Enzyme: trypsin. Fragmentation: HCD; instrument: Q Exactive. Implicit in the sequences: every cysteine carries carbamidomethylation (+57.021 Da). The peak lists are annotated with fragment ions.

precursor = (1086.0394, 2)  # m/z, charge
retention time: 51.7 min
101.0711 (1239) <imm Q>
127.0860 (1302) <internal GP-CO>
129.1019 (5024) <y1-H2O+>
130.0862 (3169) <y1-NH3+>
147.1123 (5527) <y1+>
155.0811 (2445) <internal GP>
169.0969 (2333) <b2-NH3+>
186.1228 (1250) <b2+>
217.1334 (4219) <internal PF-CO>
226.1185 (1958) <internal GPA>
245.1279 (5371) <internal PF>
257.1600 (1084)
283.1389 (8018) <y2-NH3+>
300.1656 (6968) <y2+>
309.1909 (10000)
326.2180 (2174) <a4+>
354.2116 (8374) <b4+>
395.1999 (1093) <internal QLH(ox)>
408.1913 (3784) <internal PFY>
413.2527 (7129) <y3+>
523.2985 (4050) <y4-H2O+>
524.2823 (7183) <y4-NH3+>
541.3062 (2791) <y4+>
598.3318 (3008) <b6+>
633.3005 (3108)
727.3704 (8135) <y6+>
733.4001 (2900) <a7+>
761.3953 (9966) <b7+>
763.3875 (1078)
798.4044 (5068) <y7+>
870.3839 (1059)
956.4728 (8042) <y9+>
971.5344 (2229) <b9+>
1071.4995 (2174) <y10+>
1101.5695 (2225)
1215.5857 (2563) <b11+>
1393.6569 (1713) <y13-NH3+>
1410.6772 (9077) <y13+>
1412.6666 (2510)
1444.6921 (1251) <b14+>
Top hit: KGPAPFYPLEDGTAGEQLH(ox)K (prob. 90%)
Formula: C98H147N25O31 | Calculated monoisotopic mass: 2170.0695 Da | Precursor error: -2.4 ppm | Matched intensity: 87% | Precursor neutral mass: 2170.064 Da | Stretches of unproven order: K1-G2, P3-A4, P5-F6, P8-L9, G12-T13, G15-E16